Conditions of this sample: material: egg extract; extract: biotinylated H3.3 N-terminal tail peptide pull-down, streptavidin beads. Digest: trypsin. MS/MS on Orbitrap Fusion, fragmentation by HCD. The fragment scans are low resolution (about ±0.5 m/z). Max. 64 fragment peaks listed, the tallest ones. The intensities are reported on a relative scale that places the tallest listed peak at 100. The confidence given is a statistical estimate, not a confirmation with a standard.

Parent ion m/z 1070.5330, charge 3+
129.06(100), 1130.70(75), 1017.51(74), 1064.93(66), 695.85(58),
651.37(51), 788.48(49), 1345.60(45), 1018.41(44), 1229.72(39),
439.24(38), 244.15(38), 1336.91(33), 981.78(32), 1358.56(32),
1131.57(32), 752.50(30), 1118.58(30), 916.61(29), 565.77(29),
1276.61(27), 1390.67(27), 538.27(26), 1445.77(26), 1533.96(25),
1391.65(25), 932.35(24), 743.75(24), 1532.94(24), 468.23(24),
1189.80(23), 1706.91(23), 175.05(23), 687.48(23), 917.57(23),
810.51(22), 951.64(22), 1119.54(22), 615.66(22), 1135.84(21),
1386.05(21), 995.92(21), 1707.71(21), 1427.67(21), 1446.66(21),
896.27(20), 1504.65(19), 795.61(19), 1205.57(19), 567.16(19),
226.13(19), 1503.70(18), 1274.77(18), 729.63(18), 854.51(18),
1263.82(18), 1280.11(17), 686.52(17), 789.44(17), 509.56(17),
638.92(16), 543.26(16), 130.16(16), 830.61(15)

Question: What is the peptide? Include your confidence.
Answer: GNFVQRDDVSSANISSSSEVITQHLVTYR
ID confidence: secure
Runners-up: none found

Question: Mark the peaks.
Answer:
| m/z | ion |
|---|---|
| 175.05 | y1 |
| 439.24 | y3 |
| 509.56 | y8++ |
| 538.27 | y4 |
| 565.77 | y9++ |
| 615.66 | y10++ |
| 638.92 | b12++ |
| 651.37 | y5 |
| 695.85 | b13++ |
| 752.50 | b14++ |
| 788.48 | y6 |
| 810.51 | y14++ |
| 830.61 | b16-H2O++ |
| 916.61 | y7 |
| 932.35 | b8 |
| 1017.51 | y8 |
| 1018.41 | y8 13C |
| 1064.93 | prec-H2O+++ |
| 1118.58 | b10 |
| 1119.54 | b10 13C |
| 1130.70 | y9 |
| 1131.57 | y9 13C |
| 1205.57 | b11 |
| 1229.72 | y10 |
| 1276.61 | b12 |
| 1280.11 | b24++ |
| 1336.91 | b25++ |
| 1386.05 | b26++ |
| 1390.67 | b13 |
| 1391.65 | b13 13C |
| 1445.77 | y12 |
| 1446.66 | y12 13C |
| 1503.70 | b14 |
| 1504.65 | b14 13C |
| 1532.94 | y13 |
| 1533.96 | y13 13C |
| 1706.91 | y15 |

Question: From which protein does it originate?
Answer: Nucleoprotein TPR (tpr, Q5EE04), residues 188 to 216; the same sequence is also encoded elsewhere (other genes: 2).

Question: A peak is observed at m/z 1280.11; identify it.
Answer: The peak at m/z 1280.11 is assigned to b24++, which represents the first 24 residues (GNFVQRDDVSSANISSSSEVITQH), charge 2+.